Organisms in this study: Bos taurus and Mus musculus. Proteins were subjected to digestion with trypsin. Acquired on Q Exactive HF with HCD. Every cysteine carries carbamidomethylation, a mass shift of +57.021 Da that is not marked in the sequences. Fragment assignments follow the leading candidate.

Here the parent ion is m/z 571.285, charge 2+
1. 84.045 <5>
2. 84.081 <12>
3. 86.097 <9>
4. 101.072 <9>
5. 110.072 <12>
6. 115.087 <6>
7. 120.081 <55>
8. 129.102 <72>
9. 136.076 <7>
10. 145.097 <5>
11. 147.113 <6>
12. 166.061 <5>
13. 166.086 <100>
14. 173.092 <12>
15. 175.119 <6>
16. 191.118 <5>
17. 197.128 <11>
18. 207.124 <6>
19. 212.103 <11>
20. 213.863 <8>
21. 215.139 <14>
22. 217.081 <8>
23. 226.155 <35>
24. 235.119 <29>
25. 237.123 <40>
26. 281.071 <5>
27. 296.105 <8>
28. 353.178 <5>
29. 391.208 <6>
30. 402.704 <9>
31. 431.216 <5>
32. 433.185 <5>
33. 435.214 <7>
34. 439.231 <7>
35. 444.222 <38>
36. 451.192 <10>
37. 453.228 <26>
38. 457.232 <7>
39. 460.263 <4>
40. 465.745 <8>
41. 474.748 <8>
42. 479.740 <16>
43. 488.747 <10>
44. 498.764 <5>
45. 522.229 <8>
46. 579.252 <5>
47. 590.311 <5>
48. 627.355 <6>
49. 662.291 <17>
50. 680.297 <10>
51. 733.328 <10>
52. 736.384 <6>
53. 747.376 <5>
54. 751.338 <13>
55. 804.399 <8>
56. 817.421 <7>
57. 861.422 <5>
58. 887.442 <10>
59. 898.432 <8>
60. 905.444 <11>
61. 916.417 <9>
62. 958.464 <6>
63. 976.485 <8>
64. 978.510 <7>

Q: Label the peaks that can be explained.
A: 166.086 y1 | 237.123 y2 | 916.417 y9 | 226.155 b2 | 460.263 b4 | 747.376 b7 | 804.399 b8 | 402.704 b8²⁺ | 905.444 b9 | 453.228 b9²⁺ | 976.485 b10 | 488.747 b10²⁺ | 887.442 b9-H2O | 444.222 b9-H2O²⁺ | 479.740 b10-H2O²⁺ | 145.097 internal TA-CO | 173.092 internal TA | 207.124 internal PH-CO | 217.081 internal SE | 235.119 internal PH | 451.192 internal PHSE | 522.229 internal PHSEA | 579.252 internal PHSEAG | 84.045 Imm-E-H2O | 84.081 Imm-K-NH3 | 110.072 Imm-H | 120.081 Imm-F

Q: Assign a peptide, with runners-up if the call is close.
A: PKPHSEAGTAF (confidence 0.99)

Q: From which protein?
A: Pyruvate kinase PKM (Pkm, P52480, Mus musculus), residues 2 to 12.